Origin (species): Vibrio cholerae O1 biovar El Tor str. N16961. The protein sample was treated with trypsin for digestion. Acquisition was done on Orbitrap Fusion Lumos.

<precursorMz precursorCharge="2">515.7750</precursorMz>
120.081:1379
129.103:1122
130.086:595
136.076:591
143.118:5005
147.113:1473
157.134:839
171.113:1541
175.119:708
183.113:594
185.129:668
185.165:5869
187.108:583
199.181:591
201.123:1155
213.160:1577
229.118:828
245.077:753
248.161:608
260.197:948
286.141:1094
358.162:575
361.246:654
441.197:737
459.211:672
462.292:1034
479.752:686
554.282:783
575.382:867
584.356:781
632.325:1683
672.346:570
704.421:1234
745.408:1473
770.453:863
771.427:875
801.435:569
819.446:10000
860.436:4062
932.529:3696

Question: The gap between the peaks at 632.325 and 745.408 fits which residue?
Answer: Difference 113.083, in line with leucine or isoleucine (L/I) (residue mass 113.084).

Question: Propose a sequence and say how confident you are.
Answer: GLDLDDAALK
Assignment confidence: 99%

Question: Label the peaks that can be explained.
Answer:
- 129.103: y1-H2O
- 130.086: y1-NH3
- 143.118: a2
- 147.113: y1
- 171.113: b2
- 260.197: y2
- 286.141: b3
- 632.325: y6
- 745.408: y7
- 860.436: y8
Looks chimeric with: VLDELTLTK (2+, m/z 516.30): b2 213.160, y2 248.161, y3 361.246, y4 462.292, y6 704.421, y7 819.446, y8 932.529